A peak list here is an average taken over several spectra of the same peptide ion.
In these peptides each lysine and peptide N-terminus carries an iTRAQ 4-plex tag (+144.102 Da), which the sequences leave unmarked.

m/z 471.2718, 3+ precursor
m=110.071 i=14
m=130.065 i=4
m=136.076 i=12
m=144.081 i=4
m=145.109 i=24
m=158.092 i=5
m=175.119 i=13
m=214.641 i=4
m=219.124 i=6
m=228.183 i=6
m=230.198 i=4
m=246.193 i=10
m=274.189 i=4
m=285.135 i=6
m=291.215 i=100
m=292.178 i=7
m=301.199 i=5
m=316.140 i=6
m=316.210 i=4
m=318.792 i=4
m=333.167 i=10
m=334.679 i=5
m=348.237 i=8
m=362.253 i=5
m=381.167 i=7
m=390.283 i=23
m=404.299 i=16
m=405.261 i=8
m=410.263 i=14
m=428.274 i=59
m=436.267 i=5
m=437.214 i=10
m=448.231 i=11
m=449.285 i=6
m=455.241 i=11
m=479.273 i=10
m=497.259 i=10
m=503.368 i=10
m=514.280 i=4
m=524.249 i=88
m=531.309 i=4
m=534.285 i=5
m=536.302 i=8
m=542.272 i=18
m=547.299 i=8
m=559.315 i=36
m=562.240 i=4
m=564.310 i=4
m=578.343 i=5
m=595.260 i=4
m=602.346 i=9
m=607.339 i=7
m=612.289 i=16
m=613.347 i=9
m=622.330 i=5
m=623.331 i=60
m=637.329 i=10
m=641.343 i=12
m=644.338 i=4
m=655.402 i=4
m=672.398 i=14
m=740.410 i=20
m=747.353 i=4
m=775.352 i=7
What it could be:
1. FYSVVLMHK [0.99]
Theoretical neutral mass: 1410.7937 Da
Matched intensity: 50%
Order taken from the database: none
Peak assignments: 291.215 (y1), 623.331 (b4-H2O), 428.274 (y2), 559.315 (y3), 145.109 (whole tag), 740.410 (b5), 542.272 (b3), 410.263 (y2-H2O), 110.071 (imm H), 672.398 (y4), 136.076 (imm Y), 641.343 (b4), 455.241 (b2), 613.347 (a4), 292.178 (b1), 214.641 (y2^2+), 274.189 (y1-NH3), 514.280 (a3)

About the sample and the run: The material is from Plasmodium falciparum. Ions fragmented via HCD.